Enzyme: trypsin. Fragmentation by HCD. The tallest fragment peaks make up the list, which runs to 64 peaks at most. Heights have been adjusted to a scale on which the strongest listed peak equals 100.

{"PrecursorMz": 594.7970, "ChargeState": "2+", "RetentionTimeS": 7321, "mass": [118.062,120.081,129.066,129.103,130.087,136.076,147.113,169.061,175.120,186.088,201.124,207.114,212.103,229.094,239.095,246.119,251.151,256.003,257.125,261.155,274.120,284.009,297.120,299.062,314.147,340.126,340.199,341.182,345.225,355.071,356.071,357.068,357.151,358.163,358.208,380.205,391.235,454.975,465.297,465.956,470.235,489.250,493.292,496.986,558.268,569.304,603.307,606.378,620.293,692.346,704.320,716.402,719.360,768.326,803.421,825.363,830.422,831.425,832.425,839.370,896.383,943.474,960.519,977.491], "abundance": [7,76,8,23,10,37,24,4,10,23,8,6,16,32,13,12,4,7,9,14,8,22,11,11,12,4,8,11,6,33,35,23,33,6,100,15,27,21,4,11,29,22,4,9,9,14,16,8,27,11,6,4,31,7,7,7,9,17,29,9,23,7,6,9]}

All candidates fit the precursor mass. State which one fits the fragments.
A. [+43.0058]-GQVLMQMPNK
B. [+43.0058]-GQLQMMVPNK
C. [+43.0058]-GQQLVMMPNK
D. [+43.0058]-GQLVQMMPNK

Answer: C
b and y ions matched to peaks: 6 for A, 7 for B, 10 for C and 8 for D.

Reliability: 99%
Fragment annotation: 358.208 is y3 | 357.151 is b3 | 229.094 is b2 | 719.360 is y6 | 470.235 is b4 | 620.293 is y5 | 147.113 is y1 | 129.103 is y1-H2O | 489.250 is y4 | 261.155 is y2 | 569.304 is b5 | 341.182 is y3-NH3 | 130.087 is y1-NH3 | 340.199 is y3-H2O | 943.474 is y8-NH3 | 340.126 is b3-NH3